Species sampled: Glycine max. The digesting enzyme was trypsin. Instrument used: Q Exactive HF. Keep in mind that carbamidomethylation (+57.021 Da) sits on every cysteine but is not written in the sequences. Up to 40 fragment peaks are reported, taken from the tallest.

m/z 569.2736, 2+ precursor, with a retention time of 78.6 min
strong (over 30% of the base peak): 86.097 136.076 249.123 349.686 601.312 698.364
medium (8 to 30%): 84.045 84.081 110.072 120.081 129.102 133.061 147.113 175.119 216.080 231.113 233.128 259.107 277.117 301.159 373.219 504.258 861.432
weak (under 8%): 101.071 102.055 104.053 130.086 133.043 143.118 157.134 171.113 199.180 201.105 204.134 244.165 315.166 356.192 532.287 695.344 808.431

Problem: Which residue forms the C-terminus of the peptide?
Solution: Arginine, i.e. R.

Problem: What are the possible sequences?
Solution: EFYPPMPTR
Chance of being right: 99%

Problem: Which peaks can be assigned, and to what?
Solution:
* 136.08 = Y immonium
* 698.36 = y6
* 249.12 = a2
* 601.31 = y5
* 349.69 = y6^2+
* 120.08 = F immonium
* 277.12 = b2
* 373.22 = y3
* 175.12 = y1
* 301.16 = y5^2+
* 259.11 = b2-H2O
* 861.43 = y7
* 84.05 = E-H2O immonium
* 504.26 = y4
* 104.05 = M immonium
* 356.19 = y3-NH3
* 102.06 = a1

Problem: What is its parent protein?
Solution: DUF642 domain-containing protein (LOC100796094, C6T8R3), residues 186 to 194 (shared; other genes: 1).

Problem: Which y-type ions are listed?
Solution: y1, y3, y4, y5, y6 and y7.

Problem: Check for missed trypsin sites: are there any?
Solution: Missed sites: 0.